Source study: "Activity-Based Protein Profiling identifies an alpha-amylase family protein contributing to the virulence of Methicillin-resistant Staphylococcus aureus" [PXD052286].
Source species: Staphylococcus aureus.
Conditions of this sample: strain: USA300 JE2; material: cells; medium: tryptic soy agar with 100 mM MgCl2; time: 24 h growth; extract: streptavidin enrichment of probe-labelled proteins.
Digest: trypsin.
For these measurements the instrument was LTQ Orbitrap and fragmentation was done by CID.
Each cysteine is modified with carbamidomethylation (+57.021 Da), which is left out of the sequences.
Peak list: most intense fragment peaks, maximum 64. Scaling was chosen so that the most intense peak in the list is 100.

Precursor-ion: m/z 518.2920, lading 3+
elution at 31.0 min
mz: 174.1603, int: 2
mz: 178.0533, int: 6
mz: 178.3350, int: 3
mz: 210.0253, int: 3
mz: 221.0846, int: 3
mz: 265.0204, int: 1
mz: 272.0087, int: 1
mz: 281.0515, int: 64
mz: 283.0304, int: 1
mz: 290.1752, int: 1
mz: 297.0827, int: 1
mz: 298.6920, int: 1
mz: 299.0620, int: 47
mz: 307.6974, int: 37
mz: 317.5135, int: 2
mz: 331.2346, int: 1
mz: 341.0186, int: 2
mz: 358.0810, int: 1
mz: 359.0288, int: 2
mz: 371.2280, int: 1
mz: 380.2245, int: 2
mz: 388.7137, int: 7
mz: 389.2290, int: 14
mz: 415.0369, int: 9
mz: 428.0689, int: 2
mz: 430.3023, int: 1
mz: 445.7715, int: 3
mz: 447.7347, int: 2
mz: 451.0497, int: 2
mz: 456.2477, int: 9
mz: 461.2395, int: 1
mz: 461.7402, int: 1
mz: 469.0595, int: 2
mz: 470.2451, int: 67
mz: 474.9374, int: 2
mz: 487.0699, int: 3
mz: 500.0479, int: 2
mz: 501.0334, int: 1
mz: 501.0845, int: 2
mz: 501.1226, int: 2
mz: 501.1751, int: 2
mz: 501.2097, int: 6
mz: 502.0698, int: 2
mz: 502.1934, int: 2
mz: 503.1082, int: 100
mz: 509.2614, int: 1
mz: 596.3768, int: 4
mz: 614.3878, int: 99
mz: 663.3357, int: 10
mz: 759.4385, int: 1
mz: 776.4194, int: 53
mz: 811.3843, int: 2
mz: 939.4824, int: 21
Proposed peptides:
* KLEYELYPSVIAK [0.99]
Formula: C74H117N15O21
Calculated mass: 1551.8548 Da
Share of listed intensity explained: 53%
Cleavages seen: 6 of 12
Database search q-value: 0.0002
Protein: Phosphoribosylglycinamide formyltransferase (purN, P65897)
Location: 173-185
Peaks accounted for: 331.2346: y3; 430.3023: y4; 614.3878: y6; 307.6974: y6 2+; 389.2290: y7 2+; 445.7715: y8 2+; 371.2280: b3; 663.3357: b5; 776.4194: b6; 388.7137: b6 2+; 939.4824: b7; 470.2451: b7 2+; 596.3768: y6-H2O; 298.6920: y6-H2O 2+; 759.4385: y7-H2O; 380.2245: y7-H2O 2+; 461.2395: b7-H2O 2+; 461.7402: b7-H2O 2+ M+1